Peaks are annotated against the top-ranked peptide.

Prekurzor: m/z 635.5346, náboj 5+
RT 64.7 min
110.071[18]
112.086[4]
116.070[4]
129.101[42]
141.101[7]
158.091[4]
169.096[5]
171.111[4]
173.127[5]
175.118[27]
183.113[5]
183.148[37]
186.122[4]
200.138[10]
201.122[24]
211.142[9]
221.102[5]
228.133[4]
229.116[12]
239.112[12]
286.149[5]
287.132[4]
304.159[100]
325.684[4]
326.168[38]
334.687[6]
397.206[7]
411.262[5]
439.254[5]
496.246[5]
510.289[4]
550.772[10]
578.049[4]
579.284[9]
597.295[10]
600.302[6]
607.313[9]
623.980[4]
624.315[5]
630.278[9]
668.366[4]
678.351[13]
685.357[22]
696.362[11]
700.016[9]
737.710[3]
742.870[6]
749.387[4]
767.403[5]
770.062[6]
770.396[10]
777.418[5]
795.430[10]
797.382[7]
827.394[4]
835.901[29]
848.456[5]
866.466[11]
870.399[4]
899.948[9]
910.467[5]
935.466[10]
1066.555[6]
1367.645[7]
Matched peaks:
immonium H	110.071
immonium R-17	112.086
AP-28 internal	141.101
y1-17	158.091
AP internal	169.096
VA internal	171.111
SL-28 internal	173.127
y1	175.118
SL-18 internal	183.113
PI-28 internal	183.148
KG internal	186.122
AK internal	200.138
SL internal	201.122
PI internal	211.142
TH-18 internal	221.102
LN internal	228.133
ID internal	229.116
TH internal	239.112
y2-18	286.149
y2-17	287.132
y2	304.159
PID internal	326.168
APID internal	397.206
PIDI internal	439.254
b5	496.246
PIDIA internal	510.289
y9(2+)	550.772
b6-18	579.284
b6	597.295
y16(3+)	600.302
y10(2+)	607.313
y17(3+)	623.980
y17(3+) iso1	624.315
y5	630.278
a7	668.366
b7-18	678.351
y12(2+)	685.357
b7	696.362
y19(3+)	700.016
y20(3+)	737.710
y13(2+)	742.870
y21(3+)	770.062
y21(3+) iso1	770.396
b8-18	777.418
b8	795.430
y15-17(2+)	827.394
y15(2+)	835.901
b9-18	848.456
b9	866.466
y7-17	870.399
y16(2+)	899.948
y17(2+)	935.466
Candidates, best first:
* GSLTHTVVAPIDIAKGEDGVLNVTRPNDER, very high, 99%
Formula: C135H225N41O47
Cleavages seen: 17 of 29
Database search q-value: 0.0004
From protein: Large ribosomal subunit protein uL6 (rplF, P46786)
Residues: 31-60
Protein's organism: Streptomyces coelicolor

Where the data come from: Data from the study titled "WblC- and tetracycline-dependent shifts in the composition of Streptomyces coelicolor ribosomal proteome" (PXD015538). Sample organism: Streptomyces coelicolor A3(2). Recorded for this sample: strain: A3(2); material: 70S ribosome fraction; genotype: wblC deletion mutant; treatment: tetracycline; dose: 0.25 µg/ml; time: 2 h. Proteolysis: trypsin. The mass spectrometer used was Q Exactive, with HCD as the fragmentation method.